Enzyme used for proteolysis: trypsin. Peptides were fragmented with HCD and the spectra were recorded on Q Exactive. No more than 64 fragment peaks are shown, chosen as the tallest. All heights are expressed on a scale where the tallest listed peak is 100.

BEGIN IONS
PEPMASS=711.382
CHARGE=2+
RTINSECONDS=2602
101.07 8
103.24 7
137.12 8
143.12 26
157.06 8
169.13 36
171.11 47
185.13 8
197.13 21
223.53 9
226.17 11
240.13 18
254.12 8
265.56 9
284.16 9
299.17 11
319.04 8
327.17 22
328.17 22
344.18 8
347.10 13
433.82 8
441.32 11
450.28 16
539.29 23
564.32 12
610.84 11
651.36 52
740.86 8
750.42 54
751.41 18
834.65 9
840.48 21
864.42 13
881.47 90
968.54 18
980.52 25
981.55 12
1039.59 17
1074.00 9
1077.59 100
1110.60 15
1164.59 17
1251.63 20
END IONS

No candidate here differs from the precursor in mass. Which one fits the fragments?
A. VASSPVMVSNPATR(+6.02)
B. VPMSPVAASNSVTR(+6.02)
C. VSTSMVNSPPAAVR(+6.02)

A, namely VASSPVMVSNPATR(+6.02).

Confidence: 99%
Ion assignments: {"143.12": "a2", "169.13": "int. PV-CO", "171.11": "b2", "197.13": "int. PV", "240.13": "b3-H2O", "284.16": "int. SPV", "327.17": "b4-H2O", "328.17": "int. PVM", "450.28": "y4", "539.29": "y10(2+)", "564.32": "y5", "651.36": "y6", "750.42": "y7", "864.42": "y8-NH3", "881.47": "y8", "980.52": "y9", "1077.59": "y10", "1164.59": "y11", "1251.63": "y12"}